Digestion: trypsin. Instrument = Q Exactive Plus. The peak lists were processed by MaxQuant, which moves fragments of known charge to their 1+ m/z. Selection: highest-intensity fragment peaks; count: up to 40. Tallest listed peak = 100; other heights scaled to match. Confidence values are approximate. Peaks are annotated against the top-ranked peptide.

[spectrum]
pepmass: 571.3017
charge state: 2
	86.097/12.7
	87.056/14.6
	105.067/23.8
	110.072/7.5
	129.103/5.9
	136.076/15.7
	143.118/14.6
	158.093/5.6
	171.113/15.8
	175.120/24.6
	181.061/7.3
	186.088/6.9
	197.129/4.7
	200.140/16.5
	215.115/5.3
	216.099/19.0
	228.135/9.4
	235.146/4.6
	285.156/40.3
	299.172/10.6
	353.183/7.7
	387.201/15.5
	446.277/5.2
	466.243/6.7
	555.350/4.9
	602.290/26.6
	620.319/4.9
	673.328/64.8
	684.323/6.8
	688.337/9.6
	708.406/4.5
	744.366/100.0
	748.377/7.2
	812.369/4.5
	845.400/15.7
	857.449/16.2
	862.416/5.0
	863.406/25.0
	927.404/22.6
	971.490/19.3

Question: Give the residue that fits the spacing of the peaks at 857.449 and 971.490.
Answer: The gap comes to 114.041. The residue that fits is asparagine (N), residue mass 114.043.

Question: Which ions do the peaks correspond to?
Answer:
y1+ +R: 175.12
y3+ +PD: 387.20
y5+ +SQ: 602.29
y6+ +A: 673.33
y7+ +A: 744.37
y8+ +L: 857.45
y9+ +N: 971.49
b2+ +VA: 171.11
b3+ +N: 285.16
y1-NH3+: 158.09
a2+: 143.12
internal AN: 186.09
internal NL-CO: 200.14
internal SQ: 216.10
internal NL: 228.14
internal ANL: 299.17
L/I immonium: 86.10
N immonium: 87.06

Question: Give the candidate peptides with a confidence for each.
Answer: VANLAASQPDR (99%)

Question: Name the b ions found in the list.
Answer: b2 and b3.

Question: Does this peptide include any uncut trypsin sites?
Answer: None.

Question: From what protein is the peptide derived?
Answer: Glycine--tRNA ligase beta subunit (glyS, A0AB37VI91), residues 58 to 68.